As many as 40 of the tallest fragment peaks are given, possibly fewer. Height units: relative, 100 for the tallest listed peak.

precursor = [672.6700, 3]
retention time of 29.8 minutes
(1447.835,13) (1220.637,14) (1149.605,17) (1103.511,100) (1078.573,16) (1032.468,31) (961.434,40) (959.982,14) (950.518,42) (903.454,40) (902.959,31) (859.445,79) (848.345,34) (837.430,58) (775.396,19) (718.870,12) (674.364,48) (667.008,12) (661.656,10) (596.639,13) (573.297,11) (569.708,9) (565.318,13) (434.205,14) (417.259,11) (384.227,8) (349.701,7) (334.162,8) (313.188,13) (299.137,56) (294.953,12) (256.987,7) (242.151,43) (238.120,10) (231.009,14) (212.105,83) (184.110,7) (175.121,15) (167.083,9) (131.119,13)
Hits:
1. PNSPANSQAAQLYQENKR (prob. 90%)
Mods: none
Elemental formula: C84H134N28O30
Calculated mass: 2014.9821 Da
Labelled peaks: 175.121 = y1, 417.259 = y3, 674.364 = y5, 837.430 = y6, 950.518 = y7, 1078.573 = y8, 1149.605 = y9, 1220.637 = y10, 775.396 = y13²⁺, 859.445 = y15²⁺, 573.297 = y15³⁺, 902.959 = y16²⁺, 959.982 = y17²⁺, 212.105 = b2, 299.137 = b3, 184.110 = a2, 242.151 = internal-QL, 313.188 = internal-AQL, 384.227 = internal-AAQL, 903.454 = y16²⁺ iso1

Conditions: Species of origin: Homo sapiens. Tandem mass spectra were obtained by HCD.